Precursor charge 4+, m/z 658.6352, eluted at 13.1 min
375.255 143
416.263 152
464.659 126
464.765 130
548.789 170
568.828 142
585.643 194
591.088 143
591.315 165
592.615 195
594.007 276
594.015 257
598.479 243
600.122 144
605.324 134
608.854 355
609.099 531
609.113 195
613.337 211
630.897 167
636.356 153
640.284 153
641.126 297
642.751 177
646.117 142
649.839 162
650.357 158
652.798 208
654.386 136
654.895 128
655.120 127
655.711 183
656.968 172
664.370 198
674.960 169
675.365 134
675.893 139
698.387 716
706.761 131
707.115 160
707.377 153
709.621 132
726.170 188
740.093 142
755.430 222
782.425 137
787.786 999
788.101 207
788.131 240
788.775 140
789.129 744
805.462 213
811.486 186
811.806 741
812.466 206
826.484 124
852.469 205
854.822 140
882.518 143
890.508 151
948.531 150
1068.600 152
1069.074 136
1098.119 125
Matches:
1) AKAPKLQDGAKKAVPAERQIDLQR, probability 90%
Mods: none
Calculated mass: 2630.4980 Da
Mass error: +5.2 ppm
Matched intensity: 31%
Protein match: Sister chromatid cohesion protein PDS5 homolog A (Pds5a, Q6A026)
Residues: 1309-1332
Neutral mass: 2630.512 Da
Residues whose order the peaks leave open: A1-K2, L6-D8, G9-A10, P15-E17, R18-D21, L22-R24
Assignments: y3 (416.263) | y7²⁺ (464.765) | y21⁴⁺ (591.088) | y16³⁺ (594.015) | y22⁴⁺ (608.854) | y22⁴⁺ M+1 (609.099) | y10²⁺ (613.337) | b13²⁺ (654.386) | y12²⁺ (698.387) | y20³⁺ (755.430) | y21³⁺ (787.786) | y14²⁺ (826.484) | y16²⁺ (890.508) | y19²⁺ (1068.600)

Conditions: Material from Mus musculus was analysed. The sample: material: liver; extract: endogenous peptide extract. Proteolytic digestion was not part of the sample preparation. Measured on timsTOF HT.